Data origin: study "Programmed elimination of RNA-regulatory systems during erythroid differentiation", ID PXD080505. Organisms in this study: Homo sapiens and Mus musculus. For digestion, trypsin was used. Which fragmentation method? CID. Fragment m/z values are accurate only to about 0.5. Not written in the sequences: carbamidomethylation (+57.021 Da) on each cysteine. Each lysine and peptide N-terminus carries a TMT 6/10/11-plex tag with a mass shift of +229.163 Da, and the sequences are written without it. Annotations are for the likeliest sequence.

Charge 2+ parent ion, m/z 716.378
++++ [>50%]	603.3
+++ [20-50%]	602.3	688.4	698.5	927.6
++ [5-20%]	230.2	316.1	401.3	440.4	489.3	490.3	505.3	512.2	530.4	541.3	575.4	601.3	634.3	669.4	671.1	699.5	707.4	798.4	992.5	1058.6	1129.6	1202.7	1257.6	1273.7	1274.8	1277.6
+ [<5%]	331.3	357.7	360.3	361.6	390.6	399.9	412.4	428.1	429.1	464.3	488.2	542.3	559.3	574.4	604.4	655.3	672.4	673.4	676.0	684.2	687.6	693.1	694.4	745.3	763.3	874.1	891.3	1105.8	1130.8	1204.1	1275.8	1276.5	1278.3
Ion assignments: 412.4 -> a2, 440.4 -> b2, 505.3 -> y4, 541.3 -> b3, 542.3 -> b3 iso1, 634.3 -> y5, 669.4 -> b4, 707.4 -> p-18^2+, 798.4 -> b5, 927.6 -> b6, 992.5 -> y8, 1058.6 -> b7, 1129.6 -> b8, 1130.8 -> b8 iso1, 1257.6 -> b9
ID: PLTQEEMAQR - high, 99%
Chemical formula: C57[13C]4H103N16[15N]O20S
Calculated mass: 1430.7391 Da
Bond coverage: 8 of 9
Source protein: Elongation factor-like GTPase 1 (Efl1, Q8C0D5)
Location: 432-441
Organism: Mus musculus
Measured neutral mass: 1430.741 Da